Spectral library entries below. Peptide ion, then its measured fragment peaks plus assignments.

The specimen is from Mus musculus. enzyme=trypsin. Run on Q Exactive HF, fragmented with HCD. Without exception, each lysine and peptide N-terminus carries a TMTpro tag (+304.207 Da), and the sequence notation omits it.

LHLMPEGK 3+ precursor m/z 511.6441
555.359; 999 "b2"
278.183; 811 "b2++"
418.299; 782 "b1"
110.072; 605 "imm(H)"
508.343; 470 "y2"
734.440; 421 "y4"
637.387; 311 "y3"
463.285; 250
527.364; 200 "a2"
264.185; 173
451.321; 172 "y1"
334.725; 156 "b3++"
305.215; 147 "whole tag"
668.444; 144 "b3"
199.108; 141 "PE-CO internal"
449.288; 141
367.723; 112 "y4++"
390.304; 110 "a1"
227.103; 105 "PE internal"
640.448; 93 "a3"
580.365; 89
686.893; 86
230.171; 86
320.728; 76
1212.642; 72
619.376; 64 "y3-H2O"
554.355; 55
922.463; 50
793.422; 48
104.053; 43 "imm(M)"
417.297; 43
277.682; 42
388.289; 37
1210.644; 35
477.785; 33
765.425; 33
799.487; 32 "b4"
716.431; 32 "y4-H2O"
169.134; 30
718.479; 30
550.811; 29
477.283; 29
562.353; 28
233.181; 27
306.270; 27
672.896; 26
541.805; 24 "b7++"
647.371; 17
689.402; 16
256.188; 16
686.394; 16
223.182; 16
358.718; 16 "y4-H2O++"
364.181; 15
175.119; 15
505.276; 15
232.178; 15
527.807; 14
195.186; 14
404.284; 13
322.242; 13
748.399; 13
1216.660; 13
248.194; 13
Est. probability: 0.99